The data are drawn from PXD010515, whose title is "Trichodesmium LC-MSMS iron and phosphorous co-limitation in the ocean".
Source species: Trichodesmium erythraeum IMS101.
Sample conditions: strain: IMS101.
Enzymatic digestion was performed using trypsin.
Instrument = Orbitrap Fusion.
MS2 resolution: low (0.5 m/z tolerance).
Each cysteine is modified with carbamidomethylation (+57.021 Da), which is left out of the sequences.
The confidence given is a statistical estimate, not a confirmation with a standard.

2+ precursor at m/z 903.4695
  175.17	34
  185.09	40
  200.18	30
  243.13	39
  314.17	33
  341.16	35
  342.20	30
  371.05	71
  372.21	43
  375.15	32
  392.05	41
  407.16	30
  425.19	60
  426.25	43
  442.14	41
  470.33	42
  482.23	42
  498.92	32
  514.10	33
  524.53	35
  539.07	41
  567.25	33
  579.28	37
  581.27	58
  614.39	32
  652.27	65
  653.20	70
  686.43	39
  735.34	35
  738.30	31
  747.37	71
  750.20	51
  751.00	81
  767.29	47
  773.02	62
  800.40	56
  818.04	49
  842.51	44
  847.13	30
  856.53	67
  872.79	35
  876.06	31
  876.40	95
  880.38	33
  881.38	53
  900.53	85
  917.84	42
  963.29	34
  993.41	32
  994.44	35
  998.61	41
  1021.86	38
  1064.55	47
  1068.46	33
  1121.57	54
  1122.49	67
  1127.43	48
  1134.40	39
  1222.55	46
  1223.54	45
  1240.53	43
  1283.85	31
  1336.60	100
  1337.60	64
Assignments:
| m/z | ion |
|---|---|
| 1336.60 | y12 |
| 371.05 | b3 |
| 652.27 | y5 |
| 1337.60 | y12 isotope |
| 425.19 | y3 |
| 1121.57 | y10 |
| 767.29 | y6 |
| 1064.55 | y9 |
| 1222.55 | y11 |
| 470.33 | b4 |
| 243.13 | b2 |
| 175.17 | y1 |
| 567.25 | b5-NH3 |
| 880.38 | y7 |
| 993.41 | y8 |
Putative IDs:
* LEQVNTGALIDQVYSR (confidence 0.99)
PTMs: none; Precursor mass error: -4.1 ppm; Matched intensity: 26%; Protein's organism: Trichodesmium erythraeum; Order not fixed by the main ion series: L1-E2, Q12-V13, Y14-S15